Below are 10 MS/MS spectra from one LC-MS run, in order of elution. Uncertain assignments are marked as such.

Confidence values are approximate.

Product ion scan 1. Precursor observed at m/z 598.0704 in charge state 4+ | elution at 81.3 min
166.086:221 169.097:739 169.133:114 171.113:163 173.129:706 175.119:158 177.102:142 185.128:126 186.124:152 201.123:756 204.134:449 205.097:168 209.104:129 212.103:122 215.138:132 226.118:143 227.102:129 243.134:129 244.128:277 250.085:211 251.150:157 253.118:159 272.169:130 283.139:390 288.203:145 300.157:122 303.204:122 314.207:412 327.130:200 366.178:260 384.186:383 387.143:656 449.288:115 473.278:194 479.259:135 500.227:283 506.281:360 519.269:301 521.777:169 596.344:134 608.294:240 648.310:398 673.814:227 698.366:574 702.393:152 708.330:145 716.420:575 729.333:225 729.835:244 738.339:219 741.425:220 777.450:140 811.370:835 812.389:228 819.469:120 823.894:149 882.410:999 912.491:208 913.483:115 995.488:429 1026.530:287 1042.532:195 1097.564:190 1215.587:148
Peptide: ILSHPATVVGSDGLPNDPLPHPR [90%]
Peaks accounted for:
- 175.12: y1
- 272.17: y2
- 314.21: b3
- 506.28: y4
- 521.78: y9^2+
- 702.39: b7-H2O
- 716.42: y6
- 819.47: b8
- 1042.53: y9

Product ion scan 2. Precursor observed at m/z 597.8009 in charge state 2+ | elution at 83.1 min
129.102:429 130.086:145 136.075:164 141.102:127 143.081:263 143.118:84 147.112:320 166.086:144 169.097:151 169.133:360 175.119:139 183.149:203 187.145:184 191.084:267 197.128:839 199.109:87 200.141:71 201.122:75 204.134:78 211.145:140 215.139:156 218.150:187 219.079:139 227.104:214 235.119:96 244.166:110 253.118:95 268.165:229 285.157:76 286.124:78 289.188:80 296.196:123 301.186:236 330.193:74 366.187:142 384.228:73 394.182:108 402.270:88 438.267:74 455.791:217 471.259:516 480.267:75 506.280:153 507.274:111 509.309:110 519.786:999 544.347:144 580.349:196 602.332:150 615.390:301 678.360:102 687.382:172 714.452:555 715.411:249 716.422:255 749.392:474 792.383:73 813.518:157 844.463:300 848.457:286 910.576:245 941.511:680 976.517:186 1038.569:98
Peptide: SMQVANFLER [90%]
Peaks accounted for:
- 175.12: y1
- 191.08: a2
- 219.08: b2
- 678.36: y5
- 749.39: y6
- 848.46: y7
- 976.52: y8

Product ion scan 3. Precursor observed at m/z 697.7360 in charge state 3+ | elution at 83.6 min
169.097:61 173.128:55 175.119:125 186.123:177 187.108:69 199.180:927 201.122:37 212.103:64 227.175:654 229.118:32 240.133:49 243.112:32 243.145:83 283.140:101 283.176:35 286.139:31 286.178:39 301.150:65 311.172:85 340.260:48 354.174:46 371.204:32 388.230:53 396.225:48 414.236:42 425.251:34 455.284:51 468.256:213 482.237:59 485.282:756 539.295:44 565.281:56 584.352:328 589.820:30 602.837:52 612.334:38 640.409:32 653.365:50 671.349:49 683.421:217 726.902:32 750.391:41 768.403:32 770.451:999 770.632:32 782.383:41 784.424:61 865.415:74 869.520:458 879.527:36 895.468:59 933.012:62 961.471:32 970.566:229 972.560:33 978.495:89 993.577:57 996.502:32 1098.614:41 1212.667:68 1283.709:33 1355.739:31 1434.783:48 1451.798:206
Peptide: LLLDGKPAANQTVSVVPGGVR [99%]
Peaks accounted for:
- 169.10: internal PA
- 173.13: internal TV-CO
- 175.12: y1
- 186.12: internal GK
- 187.11: internal VS
- 199.18: a2
- 201.12: internal TV
- 212.10: internal PGG
- 227.18: b2
- 229.12: internal LD
- 240.13: internal PAA
- 243.15: y5^2+
- 283.18: internal GKP
- 286.14: internal LDG
- 286.18: internal VSV
- 301.15: internal DGK
- 311.17: internal VPGG
- 340.26: b3
- 354.17: internal PAAN
- 371.20: y4-NH3
- 388.23: y4
- 414.24: internal LDGK
- 455.28: b4
- 468.26: y5-NH3
- 482.24: internal PAANQ
- 485.28: y5
- 584.35: y6
- 602.84: b12-H2O^2+
- 640.41: b6
- 683.42: y7
- 770.45: y8
- 869.52: y9
- 879.53: b9
- 933.01: y19^2+
- 970.57: y10
- 993.58: b10
- 1098.61: y11
- 1212.67: y12
- 1283.71: y13
- 1434.78: y15-NH3
- 1451.80: y15

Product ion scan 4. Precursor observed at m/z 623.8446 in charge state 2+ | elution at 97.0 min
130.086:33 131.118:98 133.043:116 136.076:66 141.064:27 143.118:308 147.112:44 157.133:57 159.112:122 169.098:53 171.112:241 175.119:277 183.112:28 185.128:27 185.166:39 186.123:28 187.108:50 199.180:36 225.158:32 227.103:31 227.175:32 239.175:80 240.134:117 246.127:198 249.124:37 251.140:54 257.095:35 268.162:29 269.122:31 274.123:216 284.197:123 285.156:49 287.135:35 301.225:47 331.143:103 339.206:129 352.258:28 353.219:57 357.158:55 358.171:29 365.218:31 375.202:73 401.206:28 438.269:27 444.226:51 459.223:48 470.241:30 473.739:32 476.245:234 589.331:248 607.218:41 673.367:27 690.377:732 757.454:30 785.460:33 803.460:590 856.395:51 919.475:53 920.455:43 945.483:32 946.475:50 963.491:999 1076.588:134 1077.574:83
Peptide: GLIC(cam)LTLTAER [99%]
Peaks accounted for:
- 133.04: imm. C(cam)
- 143.12: a2
- 171.11: b2
- 175.12: y1
- 199.18: internal LI-CO
- 227.18: internal LI
- 246.13: internal IC(cam)-CO
- 274.12: internal IC(cam)
- 284.20: b3
- 287.14: y2-NH3
- 358.17: y3-NH3
- 375.20: y3
- 444.23: b4
- 459.22: y4-NH3
- 473.74: y8-NH3^2+
- 476.25: y4
- 589.33: y5
- 690.38: y6
- 803.46: y7
- 945.48: y8-H2O
- 963.49: y8

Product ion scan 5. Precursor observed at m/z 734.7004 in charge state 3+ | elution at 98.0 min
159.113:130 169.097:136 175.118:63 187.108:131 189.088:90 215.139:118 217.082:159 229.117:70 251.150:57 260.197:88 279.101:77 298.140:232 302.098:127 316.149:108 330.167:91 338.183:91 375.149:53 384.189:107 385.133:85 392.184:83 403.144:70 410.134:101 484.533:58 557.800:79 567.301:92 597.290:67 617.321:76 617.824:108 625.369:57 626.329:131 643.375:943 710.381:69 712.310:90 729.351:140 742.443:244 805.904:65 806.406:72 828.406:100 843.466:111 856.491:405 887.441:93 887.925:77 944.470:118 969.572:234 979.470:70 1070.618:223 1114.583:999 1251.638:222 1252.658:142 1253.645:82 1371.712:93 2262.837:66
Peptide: VSELYDMIHPNANETLTVR [90%]
Peaks accounted for:
- 159.11: a2
- 169.10: b2-H2O
- 175.12: y1
- 187.11: b2
- 298.14: b3-H2O
- 316.15: b3
- 330.17: internal SEL
- 392.18: internal LYD
- 557.80: y10^2+
- 617.32: y11-H2O^2+
- 617.82: y11-NH3^2+
- 626.33: y11^2+
- 805.90: y14^2+
- 806.41: y14^2+ M+1
- 887.44: y15^2+
- 1114.58: y10
- 1251.64: y11

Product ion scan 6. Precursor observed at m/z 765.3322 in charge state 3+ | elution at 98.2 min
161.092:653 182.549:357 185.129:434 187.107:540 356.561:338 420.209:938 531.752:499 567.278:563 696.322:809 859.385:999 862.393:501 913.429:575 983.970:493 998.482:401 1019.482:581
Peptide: TSYEDVTTYNNFYEFGTDK [60%]
Peaks accounted for:
- 161.09: a2
- 420.21: y4
- 567.28: y5
- 696.32: y6
- 859.39: y7

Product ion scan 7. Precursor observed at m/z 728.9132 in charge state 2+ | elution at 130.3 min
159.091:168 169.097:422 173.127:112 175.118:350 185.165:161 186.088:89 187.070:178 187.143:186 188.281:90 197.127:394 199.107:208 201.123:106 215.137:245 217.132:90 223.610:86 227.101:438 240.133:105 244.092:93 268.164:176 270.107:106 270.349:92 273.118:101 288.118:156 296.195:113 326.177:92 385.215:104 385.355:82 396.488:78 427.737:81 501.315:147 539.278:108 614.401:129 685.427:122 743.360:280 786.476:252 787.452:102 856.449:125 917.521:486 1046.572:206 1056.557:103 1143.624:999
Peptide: LTVPEMTALVGGLR [99%]
Peaks accounted for:
- 173.13: internal TV-CO
- 175.12: y1
- 187.14: a2
- 197.13: b2-H2O
- 199.11: internal PE-CO
- 201.12: internal TV
- 215.14: b2
- 227.10: internal PE
- 296.20: b3-H2O
- 385.22: y4-NH3
- 501.32: y5
- 614.40: y6
- 685.43: y7
- 786.48: y8
- 917.52: y9
- 1046.57: y10
- 1143.62: y11

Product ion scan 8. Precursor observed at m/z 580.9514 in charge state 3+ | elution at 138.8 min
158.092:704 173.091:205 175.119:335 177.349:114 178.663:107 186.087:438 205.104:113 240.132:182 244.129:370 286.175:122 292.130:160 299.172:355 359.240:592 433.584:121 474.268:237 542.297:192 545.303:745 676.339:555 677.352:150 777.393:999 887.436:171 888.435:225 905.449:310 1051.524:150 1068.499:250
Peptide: NAITAAMYQTMADALR [99%]
Peaks accounted for:
- 158.09: a2
- 173.09: internal TA
- 175.12: y1
- 186.09: b2
- 244.13: internal TAA
- 286.18: internal AIT
- 292.13: internal YQ
- 299.17: b3
- 359.24: y3
- 474.27: y4
- 542.30: b6
- 545.30: y5
- 676.34: y6
- 777.39: y7
- 887.44: y8-H2O
- 888.44: y8-NH3
- 905.45: y8

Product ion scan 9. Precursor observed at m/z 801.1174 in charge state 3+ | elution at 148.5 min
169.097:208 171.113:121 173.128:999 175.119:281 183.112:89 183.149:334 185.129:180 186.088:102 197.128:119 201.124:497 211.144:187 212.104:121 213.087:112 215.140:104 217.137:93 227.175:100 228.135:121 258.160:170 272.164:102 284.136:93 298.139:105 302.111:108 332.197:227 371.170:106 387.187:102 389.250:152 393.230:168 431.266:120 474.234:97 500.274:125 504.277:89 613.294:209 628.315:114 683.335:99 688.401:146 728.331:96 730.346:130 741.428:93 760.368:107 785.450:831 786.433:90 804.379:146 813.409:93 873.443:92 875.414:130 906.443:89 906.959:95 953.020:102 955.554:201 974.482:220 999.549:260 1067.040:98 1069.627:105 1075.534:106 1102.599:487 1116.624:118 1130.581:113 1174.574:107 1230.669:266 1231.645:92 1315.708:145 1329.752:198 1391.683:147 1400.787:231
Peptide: ALFVVTQALGSTLTPAEAATAAIGK [60%]
Peaks accounted for:
- 185.13: b2
- 272.16: y6-NH3^2+
- 332.20: b3
- 431.27: b4
- 500.27: y11^2+
- 741.43: b7-H2O
- 786.43: y17^2+
- 999.55: y11
Likely co-fragmented peptide: TVADIFGYHAVQFGLPAIDTLR [z=3] - y1 175.12, b2 201.12, b4 387.19, y3 389.25, y4 504.28, y6 688.40, y7 785.45, y9 955.55, y12 1329.75, y13 1400.79

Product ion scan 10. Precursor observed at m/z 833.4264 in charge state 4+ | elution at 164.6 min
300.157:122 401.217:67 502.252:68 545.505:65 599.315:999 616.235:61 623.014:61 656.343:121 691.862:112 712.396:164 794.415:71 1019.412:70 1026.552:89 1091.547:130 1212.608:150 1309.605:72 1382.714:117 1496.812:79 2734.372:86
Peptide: LALEGDKGELGEVAIM(ox)NLADALDTYIPTPER [90%]
Peaks accounted for:
- 300.16: y5^2+
- 401.22: y3
- 599.32: b6
- 656.34: b13^2+
- 691.86: b14^2+
- 712.40: y6
- 1026.55: b10
- 1091.55: y9
- 1212.61: b12
- 1382.71: b14

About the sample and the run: The biological source of the sample is Cupriavidus metallidurans CH34. Experimental condition: medium: Tris-buffered mineral salt medium with sodium gluconate. The peptides come from proteins digested with trypsin. The instrument in this experiment was Orbitrap Exploris 480; ions were fragmented by HCD.